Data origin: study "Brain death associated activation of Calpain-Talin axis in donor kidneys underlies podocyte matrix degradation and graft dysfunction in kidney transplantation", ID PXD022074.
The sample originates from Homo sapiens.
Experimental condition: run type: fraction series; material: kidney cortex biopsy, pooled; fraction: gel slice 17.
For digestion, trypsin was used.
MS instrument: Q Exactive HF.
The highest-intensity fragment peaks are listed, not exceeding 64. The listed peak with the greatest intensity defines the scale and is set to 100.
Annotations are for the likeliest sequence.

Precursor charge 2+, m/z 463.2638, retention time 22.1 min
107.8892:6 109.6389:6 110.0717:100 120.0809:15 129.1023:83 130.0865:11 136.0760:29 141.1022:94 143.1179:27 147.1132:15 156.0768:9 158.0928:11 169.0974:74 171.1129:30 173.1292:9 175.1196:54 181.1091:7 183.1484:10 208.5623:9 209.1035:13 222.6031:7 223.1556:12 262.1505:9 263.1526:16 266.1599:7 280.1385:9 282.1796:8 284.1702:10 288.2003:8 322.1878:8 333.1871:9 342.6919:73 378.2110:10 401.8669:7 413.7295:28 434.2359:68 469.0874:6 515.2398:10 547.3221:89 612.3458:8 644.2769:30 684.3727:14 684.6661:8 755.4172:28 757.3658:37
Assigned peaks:
  175.1196 y1 +R
  333.1871 y3 +GT
  434.2359 y4 +T
  547.3221 y5 +I
  684.3727 y6 +H
  342.6919 y6 2+
  755.4172 y7 +A
  378.2110 y7 2+
  413.7295 y8 2+ +A
  171.1129 b2 +VA
  158.0928 y1-NH3
  143.1179 a2
  181.1091 int. AH-CO
  209.1035 int. AH
  280.1385 int. AAH
  322.1878 int. AHI
  110.0717 imm(H)
Best match: VAAHITGTR
Chance of being right: 99%
PTMs: none | Chemical formula: C39H68N14O12 | Precursor error: -1.2 ppm | Intensity explained: 51% | Cleavages seen: 7 of 8 | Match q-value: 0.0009 | Order not shown by the fragments: G7-T8